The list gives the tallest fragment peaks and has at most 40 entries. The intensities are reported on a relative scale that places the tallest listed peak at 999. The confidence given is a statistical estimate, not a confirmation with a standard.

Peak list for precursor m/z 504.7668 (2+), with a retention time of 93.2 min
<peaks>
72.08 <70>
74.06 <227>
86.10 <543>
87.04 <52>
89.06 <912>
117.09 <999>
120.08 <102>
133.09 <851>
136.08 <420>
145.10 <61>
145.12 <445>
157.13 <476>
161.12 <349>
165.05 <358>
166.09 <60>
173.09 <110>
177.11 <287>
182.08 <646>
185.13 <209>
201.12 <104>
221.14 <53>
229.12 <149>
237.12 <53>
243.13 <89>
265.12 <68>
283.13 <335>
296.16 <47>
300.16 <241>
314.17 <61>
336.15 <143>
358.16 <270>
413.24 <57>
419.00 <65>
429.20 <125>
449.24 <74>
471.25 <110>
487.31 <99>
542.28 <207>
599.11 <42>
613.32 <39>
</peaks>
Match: ALDIEIATY
Match probability: 80%
Alternatives: ALDLEIATY - 20%
These differ only by I and L, which have the same mass.
Ions assigned for the leading candidate:
<peaks>
72.08 <70> "unassigned"
74.06 <227> "imm. T"
86.10 <543> "imm. L/I"
87.04 <52> "unassigned"
89.06 <912> "unassigned"
117.09 <999> "unassigned"
120.08 <102> "unassigned"
133.09 <851> "unassigned"
136.08 <420> "imm. Y"
145.10 <61> "unassigned"
145.12 <445> "unassigned"
157.13 <476> "a2"
161.12 <349> "unassigned"
165.05 <358> "unassigned"
166.09 <60> "unassigned"
173.09 <110> "unassigned"
177.11 <287> "unassigned"
182.08 <646> "y1"
185.13 <209> "b2"
201.12 <104> "unassigned"
221.14 <53> "unassigned"
229.12 <149> "unassigned"
237.12 <53> "unassigned"
243.13 <89> "unassigned"
265.12 <68> "y2-H2O"
283.13 <335> "y2"
296.16 <47> "internal EIA-H2O"
300.16 <241> "b3"
314.17 <61> "internal EIA"
336.15 <143> "y3-H2O"
358.16 <270> "internal DIE"
413.24 <57> "b4"
419.00 <65> "unassigned"
429.20 <125> "unassigned"
449.24 <74> "y4-H2O"
471.25 <110> "internal LDIE"
487.31 <99> "unassigned"
542.28 <207> "b5"
599.11 <42> "unassigned"
613.32 <39> "unassigned"
</peaks>

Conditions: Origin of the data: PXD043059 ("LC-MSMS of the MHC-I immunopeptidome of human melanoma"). The sample analysed here came from Homo sapiens. The sample: extract: MHC class I immunoprecipitated peptides. Sample preparation did not include digestion with a protease. Instrument of acquisition: orbitrap.